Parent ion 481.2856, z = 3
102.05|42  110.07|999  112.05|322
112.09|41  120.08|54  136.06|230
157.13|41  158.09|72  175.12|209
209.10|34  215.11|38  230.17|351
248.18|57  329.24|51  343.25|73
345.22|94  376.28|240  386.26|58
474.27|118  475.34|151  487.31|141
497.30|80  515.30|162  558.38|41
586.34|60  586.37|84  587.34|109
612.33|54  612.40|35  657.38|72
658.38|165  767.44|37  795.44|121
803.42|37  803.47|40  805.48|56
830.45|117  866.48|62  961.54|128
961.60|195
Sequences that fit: {"[TMT6plex]-LSGVEDHVK[TMT6plex]": 0.99}
Theoretical neutral mass: 1440.8342 Da; Explained intensity: 45%; Cleavages seen: 6 of 8; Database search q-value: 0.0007; Source protein: Solute carrier family 12 member 2 (SLC12A2, P55011); Precursor neutral mass: 1440.835 Da; Order not fixed by the main ion series: S2-G3, E5-D6
Annotated peaks:
| m/z | ion |
|---|---|
| 102.05 | E immonium |
| 110.07 | H immonium |
| 230.17 | cleaved tag |
| 343.25 | b1 |
| 376.28 | y1 |
| 475.34 | y2 |
| 487.31 | b3 |
| 558.38 | a4 |
| 586.37 | b4 |
| 612.40 | y3 |
| 830.45 | b6 |

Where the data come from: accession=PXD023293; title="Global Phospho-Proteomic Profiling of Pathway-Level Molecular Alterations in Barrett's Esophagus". Organism of origin: Homo sapiens. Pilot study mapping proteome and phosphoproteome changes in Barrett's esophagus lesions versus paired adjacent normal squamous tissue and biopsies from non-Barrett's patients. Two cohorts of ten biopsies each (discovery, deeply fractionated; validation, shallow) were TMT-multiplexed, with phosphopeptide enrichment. Sample details: material: esophageal biopsy; multiplexed: Barrett's esophagus, paired adjacent normal and non-Barrett's control biopsies. Protein digestion was performed with trypsin. Mass spectrometer used: Q Exactive HF-X. Note that fragments of known charge are reported as if singly charged.